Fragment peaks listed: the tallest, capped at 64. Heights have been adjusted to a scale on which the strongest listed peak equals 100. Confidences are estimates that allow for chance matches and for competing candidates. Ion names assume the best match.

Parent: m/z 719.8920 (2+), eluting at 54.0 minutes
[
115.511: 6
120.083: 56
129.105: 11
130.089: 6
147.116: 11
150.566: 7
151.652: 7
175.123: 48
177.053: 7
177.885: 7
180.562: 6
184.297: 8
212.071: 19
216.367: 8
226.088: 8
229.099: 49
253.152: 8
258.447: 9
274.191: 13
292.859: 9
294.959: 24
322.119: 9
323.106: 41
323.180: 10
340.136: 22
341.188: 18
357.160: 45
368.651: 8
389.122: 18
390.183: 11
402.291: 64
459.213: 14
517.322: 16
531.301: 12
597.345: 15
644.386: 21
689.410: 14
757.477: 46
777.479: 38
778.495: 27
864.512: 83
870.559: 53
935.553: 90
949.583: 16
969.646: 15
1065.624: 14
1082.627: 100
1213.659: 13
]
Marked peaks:
mz,ion
274.191,y2 +VR
597.345,y10-NH3++
120.083,immonium F
Top candidate: NNKFASFIDKVR, 0.60 or another sequence or form, 0.40

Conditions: Sample organism: Homo sapiens. The fragmentation method was HCD.